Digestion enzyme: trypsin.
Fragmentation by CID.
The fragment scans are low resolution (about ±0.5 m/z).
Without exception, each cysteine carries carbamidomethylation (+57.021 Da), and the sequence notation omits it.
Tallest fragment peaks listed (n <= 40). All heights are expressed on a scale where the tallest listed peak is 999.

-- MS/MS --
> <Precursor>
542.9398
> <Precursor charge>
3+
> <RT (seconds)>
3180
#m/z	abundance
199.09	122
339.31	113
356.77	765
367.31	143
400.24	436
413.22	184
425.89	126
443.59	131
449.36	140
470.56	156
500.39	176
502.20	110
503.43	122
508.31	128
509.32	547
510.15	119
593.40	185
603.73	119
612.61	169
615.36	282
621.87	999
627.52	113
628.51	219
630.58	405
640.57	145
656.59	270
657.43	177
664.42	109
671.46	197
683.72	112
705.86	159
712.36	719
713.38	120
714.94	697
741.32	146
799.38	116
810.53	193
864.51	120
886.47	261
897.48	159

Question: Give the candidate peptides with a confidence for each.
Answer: TPSVGWLSSPAMTHR, probability 99%

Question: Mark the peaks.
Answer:
413.22  y3
615.36  y5
712.36  y6
356.77  y6++
799.38  y7
400.24  y7++
886.47  y8
443.59  y8++
500.39  y9++
593.40  y10++
621.87  y11++
671.46  y12++
714.94  y13++
509.32  y14+++
199.09  b2
741.32  b7
367.31  b4-H2O
897.48  b9-H2O
449.36  b9-H2O++
713.38  y6 13C

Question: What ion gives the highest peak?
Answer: The peak at m/z 621.87 is the ion y11++, which here means the last 11 residues (GWLSSPAMTHR), charge 2+.

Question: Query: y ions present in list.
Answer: y3, y5, y6, y7, y8, y9, y10, y11, y12, y13 and y14.

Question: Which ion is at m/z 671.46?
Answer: It is y12++ at m/z 671.46: the last 12 residues (VGWLSSPAMTHR), charge 2+.